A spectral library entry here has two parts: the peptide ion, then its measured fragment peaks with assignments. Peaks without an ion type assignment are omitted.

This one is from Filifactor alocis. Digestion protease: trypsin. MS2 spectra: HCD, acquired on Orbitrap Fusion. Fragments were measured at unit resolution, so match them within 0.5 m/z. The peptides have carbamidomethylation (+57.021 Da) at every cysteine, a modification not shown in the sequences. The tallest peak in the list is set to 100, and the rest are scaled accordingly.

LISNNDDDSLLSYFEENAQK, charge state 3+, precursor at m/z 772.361
147.1 <15> = y1
199.1 <48> = a2
227.1 <19> = b2
257.1 <10> = y2-H2O
275.1 <10> = y2
314.2 <10> = b3
460.3 <25> = y4
718.2 <62> = y6
719.3 <11> = y6 M+1
754.3 <16> = b7-H2O
865.3 <100> = y7
866.3 <53> = y7 M+1
887.4 <10> = y15++ or b8
956.3 <35> = b9-H2O
974.3 <46> = b9
975.4 <19> = b9 M+1
1028.4 <42> = y8
1029.4 <34> = y8 M+1
1069.4 <15> = b10-H2O
1097.4 <13> = y9-H2O
1115.4 <78> = y9
1116.3 <53> = y9 M+1
1228.5 <16> = y10
1229.6 <14> = y10 M+1
Confidence: very strong

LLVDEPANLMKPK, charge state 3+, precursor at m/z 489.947
199.1 <100> = a2
226.2 <10> = y2-H2O
227.1 <57> = b2
244.2 <41> = y2
369.6 <5> = b7++
372.2 <31> = y3
373.2 <4> = y3 M+1
441.4 <20> = b4 or y8-NH3++
449.6 <62> = y8++
503.3 <21> = y4
505.2 <26> = y9-H2O++
570.4 <6> = b5
571.9 <28> = y10++
616.4 <12> = y5
621.4 <25> = y11++
678.0 <10> = y12++
730.3 <31> = y6
731.3 <6> = y6 M+1
801.5 <14> = y7
898.4 <63> = y8
899.4 <40> = y8 M+1
1027.5 <5> = y9
1142.5 <17> = y10
1143.4 <9> = y10 M+1
Confidence: very strong